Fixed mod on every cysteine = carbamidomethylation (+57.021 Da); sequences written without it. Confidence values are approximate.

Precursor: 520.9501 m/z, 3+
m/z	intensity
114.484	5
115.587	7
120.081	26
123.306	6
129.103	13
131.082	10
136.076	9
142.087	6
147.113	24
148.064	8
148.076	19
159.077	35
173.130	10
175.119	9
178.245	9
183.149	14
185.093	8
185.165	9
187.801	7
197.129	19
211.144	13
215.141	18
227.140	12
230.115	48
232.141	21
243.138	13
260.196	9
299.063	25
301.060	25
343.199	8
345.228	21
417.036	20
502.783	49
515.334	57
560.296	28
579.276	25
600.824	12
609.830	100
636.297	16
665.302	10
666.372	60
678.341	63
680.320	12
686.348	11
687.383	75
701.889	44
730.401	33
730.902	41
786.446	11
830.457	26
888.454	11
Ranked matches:
1) TGAIVDVPVGDGLLGR with a sodium ion in place of a proton (+21.982 Da) (unlocalised) (90%)
Species: Caenorhabditis elegans | Measured neutral mass: 1559.828 Da
Assignments: y12^2 609.830; y7 687.383; b7 678.341; y13^2 666.372; y5 515.334; b3 230.115; y14^2 701.889; y15^2 isotope 730.902; b2 159.077; y15^2 730.401; y11^2 560.296; b6 579.276; y2 232.141; y3 345.228; internal-VP 197.129; y12-H2O^2 600.824; y8 786.446; a2 131.082; y1 175.119; b4 343.199

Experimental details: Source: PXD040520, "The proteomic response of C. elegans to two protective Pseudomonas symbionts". The sample was taken from Caenorhabditis elegans. Conditions of this sample: material: whole body; genotype: wild type; treatment: Escherichia coli OP50 (control); time: 12 h post L4 (young adult); medium: peptone-free medium plates. The digest was prepared with trypsin. Note that the data were acquired on Orbitrap Fusion Lumos with HCD fragmentation.